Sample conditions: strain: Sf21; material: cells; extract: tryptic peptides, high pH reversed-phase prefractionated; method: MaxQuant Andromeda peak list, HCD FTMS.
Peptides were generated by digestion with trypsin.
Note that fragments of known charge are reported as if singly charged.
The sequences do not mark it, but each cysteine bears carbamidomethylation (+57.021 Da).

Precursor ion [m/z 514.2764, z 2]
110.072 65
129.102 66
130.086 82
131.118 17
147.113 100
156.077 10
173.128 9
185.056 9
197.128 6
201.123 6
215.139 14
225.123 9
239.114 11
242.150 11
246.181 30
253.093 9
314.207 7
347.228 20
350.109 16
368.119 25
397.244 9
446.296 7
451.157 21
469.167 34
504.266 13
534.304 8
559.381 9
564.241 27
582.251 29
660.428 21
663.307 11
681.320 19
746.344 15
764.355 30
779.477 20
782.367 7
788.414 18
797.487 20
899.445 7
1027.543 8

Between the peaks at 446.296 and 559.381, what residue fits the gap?
A residue mass of 113.084, that of leucine or isoleucine (L/I), matches the observed gap of 113.085.

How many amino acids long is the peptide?
A total of 9 residues.

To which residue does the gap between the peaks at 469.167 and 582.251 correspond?
The peaks are 113.084 apart, matching leucine or isoleucine (L/I) with residue mass 113.084.

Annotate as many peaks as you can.
110.072 [imm H], 129.102 [y1-18], 130.086 [y1-17], 147.113 [y1], 173.128 [int. VT-28], 201.123 [int. VT], 215.139 [y4-17^2+], 239.114 [int. HT], 246.181 [y2], 253.093 [int. DH], 314.207 [int. TLV], 347.228 [y3], 350.109 [b3-18], 368.119 [b3], 446.296 [y4], 451.157 [b4-18], 469.167 [b4], 559.381 [y5], 564.241 [b5-18], 582.251 [b5], 660.428 [y6], 663.307 [b6-18], 681.320 [b6], 764.355 [b7-18], 779.477 [y7-18], 782.367 [b7], 797.487 [y7], 1027.543 [prec]

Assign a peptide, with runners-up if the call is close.
DDHTLVTVK
Probability correct: 99%

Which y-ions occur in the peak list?
y1, y2, y3, y4, y5, y6 and y7.